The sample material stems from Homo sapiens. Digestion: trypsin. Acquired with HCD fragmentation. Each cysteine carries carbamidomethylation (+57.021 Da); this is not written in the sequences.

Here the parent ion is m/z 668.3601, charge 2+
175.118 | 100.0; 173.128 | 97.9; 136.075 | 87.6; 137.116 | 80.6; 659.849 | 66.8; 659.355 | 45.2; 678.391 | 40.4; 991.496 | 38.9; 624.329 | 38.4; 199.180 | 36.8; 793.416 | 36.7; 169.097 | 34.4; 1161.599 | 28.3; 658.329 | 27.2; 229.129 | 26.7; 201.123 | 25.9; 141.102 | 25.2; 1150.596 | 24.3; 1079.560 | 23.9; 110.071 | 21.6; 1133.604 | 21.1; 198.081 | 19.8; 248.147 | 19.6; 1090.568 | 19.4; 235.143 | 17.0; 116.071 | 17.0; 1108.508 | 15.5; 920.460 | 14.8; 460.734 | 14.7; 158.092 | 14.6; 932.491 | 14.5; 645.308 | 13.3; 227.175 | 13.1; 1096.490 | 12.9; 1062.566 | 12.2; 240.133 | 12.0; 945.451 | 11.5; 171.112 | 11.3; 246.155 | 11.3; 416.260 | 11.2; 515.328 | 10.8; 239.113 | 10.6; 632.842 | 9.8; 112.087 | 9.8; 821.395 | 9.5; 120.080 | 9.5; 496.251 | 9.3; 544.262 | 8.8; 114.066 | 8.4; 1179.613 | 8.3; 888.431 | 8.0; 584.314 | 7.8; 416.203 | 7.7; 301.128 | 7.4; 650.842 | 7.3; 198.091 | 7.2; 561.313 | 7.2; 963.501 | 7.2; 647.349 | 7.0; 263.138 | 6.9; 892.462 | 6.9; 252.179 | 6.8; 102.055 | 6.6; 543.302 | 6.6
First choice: APAFRDYVAVAR
Confidence in the match: very strong
Mods: none; Precursor error: -2.9 ppm; Backbone bonds with an ion: 10 of 11; Protein: DNA-dependent protein kinase catalytic subunit (PRKDC, P78527); Residues: 4071-4082
Annotated peaks: imm(R-NH3) (112.087), imm(F) (120.080), imm(Y) (136.075), a2 (141.102), y1-NH3 (158.092), b2 (169.097), int VA (171.112), y1 (175.118), y2-NH3 (229.129), int YV-CO (235.143), b3 (240.133), y2 (246.155), int YV (263.138), y4 (416.260), b8 2+ (460.734), b9 2+ (496.251), y5 (515.328), b5 (543.302), y10 2+ (584.314), y11-NH3 2+ (624.329), y11 2+ (632.842), b6 (658.329), precursor-H2O 2+ (659.355), precursor-NH3 2+ (659.849), y6 (678.391), y7 (793.416), b7 (821.395), a8 (892.462), b8 (920.460), y8-NH3 (932.491), a9 (963.501), b9 (991.496), a10 (1062.566), y9-NH3 (1079.560), b10 (1090.568), a11 (1133.604), y10-NH3 (1150.596), b11 (1161.599)